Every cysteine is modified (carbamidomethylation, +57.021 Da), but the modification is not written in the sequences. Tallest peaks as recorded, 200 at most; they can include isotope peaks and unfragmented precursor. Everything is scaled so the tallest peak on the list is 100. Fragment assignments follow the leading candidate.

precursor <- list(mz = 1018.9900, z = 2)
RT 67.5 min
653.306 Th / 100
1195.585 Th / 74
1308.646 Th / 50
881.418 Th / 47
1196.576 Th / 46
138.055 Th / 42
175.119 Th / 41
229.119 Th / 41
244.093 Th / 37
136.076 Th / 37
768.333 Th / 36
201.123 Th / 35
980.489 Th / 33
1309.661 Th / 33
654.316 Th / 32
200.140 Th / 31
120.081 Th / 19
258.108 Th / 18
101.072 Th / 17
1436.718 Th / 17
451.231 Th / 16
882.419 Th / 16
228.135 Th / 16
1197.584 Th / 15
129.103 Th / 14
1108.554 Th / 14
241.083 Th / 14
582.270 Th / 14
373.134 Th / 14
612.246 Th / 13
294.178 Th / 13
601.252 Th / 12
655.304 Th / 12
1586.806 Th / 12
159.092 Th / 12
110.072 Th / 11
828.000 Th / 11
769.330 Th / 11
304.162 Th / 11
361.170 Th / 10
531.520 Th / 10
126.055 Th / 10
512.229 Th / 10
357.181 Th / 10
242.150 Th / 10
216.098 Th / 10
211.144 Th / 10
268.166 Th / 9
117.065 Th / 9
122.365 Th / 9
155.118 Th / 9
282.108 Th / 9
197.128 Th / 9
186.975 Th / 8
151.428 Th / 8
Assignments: 175.119 y(1), 304.162 y(2), 451.231 y(3), 582.270 y(4), 653.306 y(5), 768.333 y(6), 881.418 y(7), 980.489 y(8), 1108.554 y(9), 1195.585 y(10), 1308.646 y(11), 1436.718 y(12), 229.119 b(2), 601.252 b(5), 201.123 a(2), 200.140 internal QV-CO, 216.098 internal SQ, 228.135 internal QV, 242.150 internal QL, 244.093 internal DQ, 258.108 internal QE, 373.134 internal DQE, 101.072 Imm-Q, 120.081 Imm-F, 769.330 y(6) isotope, 882.419 y(7) isotope
Match: N[+0.9840]LDQEQLSQVLDAMFER - possible; or NLDQ[+0.9840]EQLSQVLDAMFER - unlikely; or NLDQEQLSQVLDAMFER picked at isotope +1 - unlikely
Protein: cAMP-dependent protein kinase type II-alpha regulatory subunit (PRKAR2A, P13861); Neutral mass: 2035.965 Da

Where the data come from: Taxon: Homo sapiens. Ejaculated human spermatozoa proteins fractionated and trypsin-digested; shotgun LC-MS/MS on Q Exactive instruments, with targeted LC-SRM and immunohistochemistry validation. Cleavage enzyme: trypsin. Ion dissociation was performed by HCD.